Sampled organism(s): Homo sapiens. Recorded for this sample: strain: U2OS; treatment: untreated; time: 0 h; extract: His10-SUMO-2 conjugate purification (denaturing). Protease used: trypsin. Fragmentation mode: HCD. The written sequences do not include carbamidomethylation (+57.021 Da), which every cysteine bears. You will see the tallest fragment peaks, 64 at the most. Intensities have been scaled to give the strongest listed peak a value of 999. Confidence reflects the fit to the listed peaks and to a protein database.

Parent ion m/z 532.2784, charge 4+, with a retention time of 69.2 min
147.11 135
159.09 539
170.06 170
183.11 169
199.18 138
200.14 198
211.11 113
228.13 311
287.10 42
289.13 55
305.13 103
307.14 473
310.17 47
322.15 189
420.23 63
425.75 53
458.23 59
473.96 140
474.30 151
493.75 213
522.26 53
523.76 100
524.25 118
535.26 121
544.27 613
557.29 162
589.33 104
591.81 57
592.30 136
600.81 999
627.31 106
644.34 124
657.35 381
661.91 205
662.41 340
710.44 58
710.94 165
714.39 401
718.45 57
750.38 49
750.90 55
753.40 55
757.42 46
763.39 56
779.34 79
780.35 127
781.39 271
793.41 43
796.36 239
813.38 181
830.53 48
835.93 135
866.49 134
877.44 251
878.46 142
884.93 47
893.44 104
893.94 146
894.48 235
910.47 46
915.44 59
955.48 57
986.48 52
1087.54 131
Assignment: LNLN(deam)GNWLLTASRDHLCK
Probability: 98%
PTMs: deamidation on N4
Theoretical neutral mass: 2125.0739 Da
Cleavages seen: 13 of 17
Protein: pre-mRNA 3' end processing protein WDR33 (WDR33, Q9C0J8)
Protein positions: 296-313
Protein's organism: Homo sapiens
Matched peaks:
147.11,y1
159.09,Imm-W
200.14,a2
211.11,b2-17
228.13,b2
287.10,int(N(deam)GN)
289.13,y2-18
307.14,y2
420.23,y3
458.23,y7^2
493.75,y8^2
535.26,y9-18^2
544.27,y9^2
557.29,y4
591.81,y10-18^2
592.30,y10-17^2
600.81,y10^2
627.31,b6
657.35,y11^2
796.36,b7-17
813.38,b7
835.93,y14^2
884.93,y15-17^2
893.44,y15^2
893.94,y15^2 13C
910.47,b16^2
915.44,y7
986.48,y8
1087.54,y9